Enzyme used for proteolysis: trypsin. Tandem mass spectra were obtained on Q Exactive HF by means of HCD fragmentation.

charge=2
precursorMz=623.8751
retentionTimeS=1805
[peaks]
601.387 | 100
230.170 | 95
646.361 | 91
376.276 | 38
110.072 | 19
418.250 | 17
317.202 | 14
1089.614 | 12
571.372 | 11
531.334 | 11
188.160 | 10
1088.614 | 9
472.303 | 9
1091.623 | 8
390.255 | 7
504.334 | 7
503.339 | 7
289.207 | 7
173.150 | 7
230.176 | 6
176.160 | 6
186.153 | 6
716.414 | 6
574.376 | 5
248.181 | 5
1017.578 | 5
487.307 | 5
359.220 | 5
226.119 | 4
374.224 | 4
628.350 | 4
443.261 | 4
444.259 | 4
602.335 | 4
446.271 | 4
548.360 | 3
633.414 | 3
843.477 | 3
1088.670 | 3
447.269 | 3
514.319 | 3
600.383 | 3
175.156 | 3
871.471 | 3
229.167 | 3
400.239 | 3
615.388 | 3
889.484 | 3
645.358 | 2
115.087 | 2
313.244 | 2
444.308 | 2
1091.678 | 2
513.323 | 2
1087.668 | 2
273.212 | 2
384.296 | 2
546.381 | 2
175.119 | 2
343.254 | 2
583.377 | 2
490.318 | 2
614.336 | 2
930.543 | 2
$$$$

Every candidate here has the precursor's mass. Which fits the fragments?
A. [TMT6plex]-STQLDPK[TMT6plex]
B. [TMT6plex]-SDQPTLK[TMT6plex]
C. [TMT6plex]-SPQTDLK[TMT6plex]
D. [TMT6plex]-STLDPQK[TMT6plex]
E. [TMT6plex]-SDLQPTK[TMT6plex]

D, i.e. [TMT6plex]-STLDPQK[TMT6plex].

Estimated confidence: 0.99
Assignments: 601.387 y3; 230.170 cleaved tag; 646.361 b4; 376.276 y1; 418.250 b2; 317.202 b1; 531.334 b3; 390.255 a2; 504.334 y2; 503.339 a3; 289.207 a1; 716.414 y4; 487.307 y2-NH3; 226.119 internal PQ; 628.350 b4-H2O; 843.477 a6; 871.471 b6; 400.239 b2-H2O; 513.323 b3-H2O; 583.377 y3-H2O; 930.543 y6